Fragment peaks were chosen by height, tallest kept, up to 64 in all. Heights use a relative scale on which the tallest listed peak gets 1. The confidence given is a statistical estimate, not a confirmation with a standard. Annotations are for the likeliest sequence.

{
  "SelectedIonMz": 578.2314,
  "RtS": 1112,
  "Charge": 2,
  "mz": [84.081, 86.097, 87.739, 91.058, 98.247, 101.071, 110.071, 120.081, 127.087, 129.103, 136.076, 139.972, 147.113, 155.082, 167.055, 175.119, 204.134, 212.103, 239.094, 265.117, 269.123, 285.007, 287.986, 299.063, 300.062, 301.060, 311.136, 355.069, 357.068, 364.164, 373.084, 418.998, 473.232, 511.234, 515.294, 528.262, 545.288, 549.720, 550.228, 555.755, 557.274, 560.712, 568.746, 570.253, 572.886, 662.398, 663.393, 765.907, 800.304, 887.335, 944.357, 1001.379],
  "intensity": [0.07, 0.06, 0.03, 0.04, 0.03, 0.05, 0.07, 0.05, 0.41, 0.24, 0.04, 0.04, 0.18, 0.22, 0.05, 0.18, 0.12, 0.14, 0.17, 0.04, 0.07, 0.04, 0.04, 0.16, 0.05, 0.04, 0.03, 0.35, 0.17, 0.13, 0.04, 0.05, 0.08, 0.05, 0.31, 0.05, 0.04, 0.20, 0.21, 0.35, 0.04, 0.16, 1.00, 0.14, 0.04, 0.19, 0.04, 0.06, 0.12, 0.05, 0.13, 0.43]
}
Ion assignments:
147.113 y1+
204.134 y2+
364.164 y3+
511.234 y4+
800.304 y6+
887.335 y7+
944.357 y8+
1001.379 y9+
549.720 y10++
155.082 b2+
212.103 b3+
269.123 b4+
129.103 y1-H2O+
127.087 a2+
84.081 imm(K-NH3)
120.081 imm(F)
Potential peptides:
#1 GPGGSC(+57.02)EFC(+57.02)GK 0.99
Theoretical neutral mass: 1154.4485 Da
Precursor error: -0.2 ppm
Explained intensity: 37%
Bond coverage: 9 of 10
From protein: Zinc finger protein 296 (ZNF296, Q8WUU4)
Precursor neutral mass: 1154.448 Da

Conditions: The origin of the sample is Homo sapiens. Sample details: strain: U2OS; treatment: hydroxyurea; time: 24 h; extract: His10-SUMO-2 conjugate purification (denaturing). Digested with trypsin. Which fragmentation method? HCD.